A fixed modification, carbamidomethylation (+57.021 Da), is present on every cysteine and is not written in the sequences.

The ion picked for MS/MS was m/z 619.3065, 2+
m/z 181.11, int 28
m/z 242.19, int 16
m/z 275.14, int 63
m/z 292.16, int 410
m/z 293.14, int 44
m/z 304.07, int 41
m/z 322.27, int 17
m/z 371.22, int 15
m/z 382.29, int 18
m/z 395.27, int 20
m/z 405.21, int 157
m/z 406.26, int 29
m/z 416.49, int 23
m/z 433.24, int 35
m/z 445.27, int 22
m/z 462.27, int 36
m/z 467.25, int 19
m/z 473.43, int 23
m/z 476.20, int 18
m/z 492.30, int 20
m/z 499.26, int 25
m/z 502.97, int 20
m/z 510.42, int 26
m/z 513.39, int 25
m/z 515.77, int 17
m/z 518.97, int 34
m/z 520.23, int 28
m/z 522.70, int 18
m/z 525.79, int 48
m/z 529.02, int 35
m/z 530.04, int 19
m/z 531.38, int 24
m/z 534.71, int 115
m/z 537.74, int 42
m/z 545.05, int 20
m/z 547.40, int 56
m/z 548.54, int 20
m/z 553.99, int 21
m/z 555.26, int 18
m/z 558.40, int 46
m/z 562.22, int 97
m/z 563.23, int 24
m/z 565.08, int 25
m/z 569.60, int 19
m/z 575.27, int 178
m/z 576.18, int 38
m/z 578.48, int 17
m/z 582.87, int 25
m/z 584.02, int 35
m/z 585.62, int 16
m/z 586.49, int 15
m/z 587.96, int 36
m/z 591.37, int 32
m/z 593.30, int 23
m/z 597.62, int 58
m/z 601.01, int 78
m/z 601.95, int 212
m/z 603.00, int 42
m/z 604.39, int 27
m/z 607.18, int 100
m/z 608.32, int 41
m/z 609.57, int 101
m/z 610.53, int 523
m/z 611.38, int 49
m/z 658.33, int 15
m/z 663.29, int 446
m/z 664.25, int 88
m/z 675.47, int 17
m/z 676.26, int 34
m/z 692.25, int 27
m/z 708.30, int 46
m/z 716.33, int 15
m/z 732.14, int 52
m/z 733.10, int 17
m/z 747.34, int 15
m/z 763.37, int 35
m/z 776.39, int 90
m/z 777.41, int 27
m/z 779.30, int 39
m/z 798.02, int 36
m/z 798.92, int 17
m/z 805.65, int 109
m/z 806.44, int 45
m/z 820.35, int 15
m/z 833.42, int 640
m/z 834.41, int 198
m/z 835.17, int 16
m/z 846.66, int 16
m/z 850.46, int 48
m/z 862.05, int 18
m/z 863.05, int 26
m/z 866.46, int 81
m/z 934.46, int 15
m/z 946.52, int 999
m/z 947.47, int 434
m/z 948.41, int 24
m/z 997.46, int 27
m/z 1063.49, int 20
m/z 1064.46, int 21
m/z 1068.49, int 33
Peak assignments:
275.14: b2-NH3
292.16: b2
405.21: b3
406.26: b3 13C
433.24: y3
445.27: b4-NH3
462.27: b4
537.74: y9++
562.22: y4
563.23: y4 13C
575.27: b5
576.18: b5 13C
610.53: p-H2O++
663.29: y5
664.25: y5 13C
776.39: y6
833.42: y7
834.41: y7 13C
946.52: y8
947.47: y8 13C
Ranking:
#1 YQLGITEEER: 99%
Mods: none
Formula: C53H84N14O20
Precursor error: -0.1 ppm
Backbone bonds with an ion: 7 of 9
Measured neutral mass: 1236.598 Da

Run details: Sample origin: Ceratopteris richardii. Sample details: run type: fraction series; material: frond extract; extract: native extract, size exclusion chromatography. Proteins were proteolysed with trypsin. Which instrument? Orbitrap Fusion. MS2 resolution: low (0.5 m/z tolerance).